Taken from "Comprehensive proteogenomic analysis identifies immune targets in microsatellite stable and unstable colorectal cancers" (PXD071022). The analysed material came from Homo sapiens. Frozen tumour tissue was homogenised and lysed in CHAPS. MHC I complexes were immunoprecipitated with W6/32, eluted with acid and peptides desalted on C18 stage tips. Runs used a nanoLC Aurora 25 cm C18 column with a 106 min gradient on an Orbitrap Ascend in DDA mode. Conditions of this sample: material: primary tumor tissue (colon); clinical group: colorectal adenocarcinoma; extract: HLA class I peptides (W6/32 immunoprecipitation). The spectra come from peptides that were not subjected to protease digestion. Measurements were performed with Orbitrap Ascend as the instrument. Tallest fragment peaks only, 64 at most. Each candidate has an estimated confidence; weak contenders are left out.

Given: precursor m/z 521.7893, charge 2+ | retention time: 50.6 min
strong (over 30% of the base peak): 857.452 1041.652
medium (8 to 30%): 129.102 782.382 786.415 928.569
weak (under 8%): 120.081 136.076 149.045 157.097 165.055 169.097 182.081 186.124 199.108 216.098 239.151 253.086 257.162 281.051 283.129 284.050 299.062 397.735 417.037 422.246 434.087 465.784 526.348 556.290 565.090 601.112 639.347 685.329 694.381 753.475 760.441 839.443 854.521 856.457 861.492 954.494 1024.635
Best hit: GKAFRLSTY [99%]
Modified residues: none
Molecular formula: C48H75N13O13
Calculated monoisotopic mass: 1041.5607 Da
Error: +3.2 ppm
Backbone bonds with an ion: 5 of 8
Neutral mass: 1041.564 Da
Stretches of unproven order: G1-K2, R5-S7
Ion assignments: 182.081: y1 | 283.129: y2 | 639.347: y5 | 786.415: y6 | 857.452: y7 | 186.124: b2 | 257.162: b3 | 760.441: b7 | 861.492: b8 | 839.443: y7-H2O | 169.097: b2-NH3 | 239.151: b3-H2O | 422.246: b8-H2O^2 | 120.081: imm F | 136.076: imm Y